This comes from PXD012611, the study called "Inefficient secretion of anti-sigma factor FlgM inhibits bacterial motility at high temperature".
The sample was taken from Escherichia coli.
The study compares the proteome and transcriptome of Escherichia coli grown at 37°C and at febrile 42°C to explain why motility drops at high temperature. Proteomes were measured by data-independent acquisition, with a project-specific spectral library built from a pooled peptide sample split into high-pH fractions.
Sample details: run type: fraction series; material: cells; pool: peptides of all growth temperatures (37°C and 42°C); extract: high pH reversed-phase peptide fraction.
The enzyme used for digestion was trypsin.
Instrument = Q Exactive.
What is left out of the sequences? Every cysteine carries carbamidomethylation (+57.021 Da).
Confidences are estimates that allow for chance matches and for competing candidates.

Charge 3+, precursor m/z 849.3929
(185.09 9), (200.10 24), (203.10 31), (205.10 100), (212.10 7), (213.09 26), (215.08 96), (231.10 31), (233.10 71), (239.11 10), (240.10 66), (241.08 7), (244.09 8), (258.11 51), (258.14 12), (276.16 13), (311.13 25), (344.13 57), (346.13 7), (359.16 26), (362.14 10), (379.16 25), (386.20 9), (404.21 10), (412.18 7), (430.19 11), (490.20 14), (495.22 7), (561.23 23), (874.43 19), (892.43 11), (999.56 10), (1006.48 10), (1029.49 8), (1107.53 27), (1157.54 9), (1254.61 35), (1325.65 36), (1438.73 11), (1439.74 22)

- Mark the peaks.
  - internal TT-H2O, 185.09
- internal QA, 200.10
- internal TT, 203.10
- a2, 205.10
- internal TE-H2O, 213.09
- b2-H2O, 215.08
- internal TE, 231.10
- b2, 233.10
- internal EQ-H2O, 240.10
- internal EQ, 258.11
- y2-H2O, 258.14
- y2, 276.16
- b3-H2O, 344.13
- internal TDE, 346.13
- internal TEQ, 359.16
- b3, 362.14
- y3-H2O, 386.20
- y3, 404.21
- internal TEQA, 430.19
- b4, 490.20
- b5, 561.23
- y15 2+, 892.43
- y8, 1006.48
- y9, 1107.53
- y20 2+, 1157.54
- y10, 1254.61
- y11, 1325.65
- y12, 1438.73

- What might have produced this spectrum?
  MTEQATTTDELAFTRPYGEQEK
Assignment confidence: 99%
Competing matches: none